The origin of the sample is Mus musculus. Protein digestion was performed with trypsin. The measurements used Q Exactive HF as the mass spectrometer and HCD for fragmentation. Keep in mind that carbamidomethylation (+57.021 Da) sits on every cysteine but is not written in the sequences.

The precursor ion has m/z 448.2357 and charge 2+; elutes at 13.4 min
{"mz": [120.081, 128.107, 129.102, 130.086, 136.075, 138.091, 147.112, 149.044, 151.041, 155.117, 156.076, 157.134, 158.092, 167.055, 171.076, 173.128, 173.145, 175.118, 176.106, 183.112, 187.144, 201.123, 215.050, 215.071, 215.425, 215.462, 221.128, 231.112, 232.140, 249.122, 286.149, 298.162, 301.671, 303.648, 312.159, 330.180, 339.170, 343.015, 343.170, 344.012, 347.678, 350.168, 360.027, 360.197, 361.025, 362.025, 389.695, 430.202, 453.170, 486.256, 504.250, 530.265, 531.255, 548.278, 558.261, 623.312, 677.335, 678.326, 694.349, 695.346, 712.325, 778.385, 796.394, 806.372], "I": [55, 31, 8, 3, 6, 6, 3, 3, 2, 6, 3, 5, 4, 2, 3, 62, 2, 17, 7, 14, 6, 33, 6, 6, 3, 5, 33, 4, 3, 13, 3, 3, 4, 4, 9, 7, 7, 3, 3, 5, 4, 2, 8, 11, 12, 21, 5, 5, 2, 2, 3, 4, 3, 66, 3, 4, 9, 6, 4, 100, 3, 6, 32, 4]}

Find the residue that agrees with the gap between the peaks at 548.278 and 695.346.
The two peaks differ by 147.068; this matches phenylalanine (F), residue mass 147.068.

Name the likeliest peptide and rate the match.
{"VTFTSGQR": "98%"}

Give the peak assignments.
120.081 [immonium F] | 158.092 [y1-NH3] | 173.128 [a2] | 175.118 [y1] | 183.112 [b2-H2O] | 201.123 [b2] | 221.128 [int. TF-CO] | 231.112 [int. TF-H2O] | 249.122 [int. TF] | 286.149 [y2-NH3] | 330.180 [b3-H2O] | 339.170 [y6-H2O++] | 343.170 [y3-NH3] | 350.168 [int. TFT] | 360.197 [y3] | 389.695 [y7-H2O++] | 430.202 [y4-NH3] | 530.265 [y5-H2O] | 531.255 [y5-NH3] | 548.278 [y5] | 677.335 [y6-H2O] | 695.346 [y6] | 778.385 [y7-H2O] | 796.394 [y7]

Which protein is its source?
Protein-glutamine gamma-glutamyltransferase 4 (Tgm4, Q8BZH1), residues 59 to 66.

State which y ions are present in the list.
y1, y3, y5, y6 and y7.

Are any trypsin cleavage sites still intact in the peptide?
The peptide contains none.

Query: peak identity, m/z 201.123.
That peak, m/z 201.123, is b2: the first 2 residues (VT), charge 1+.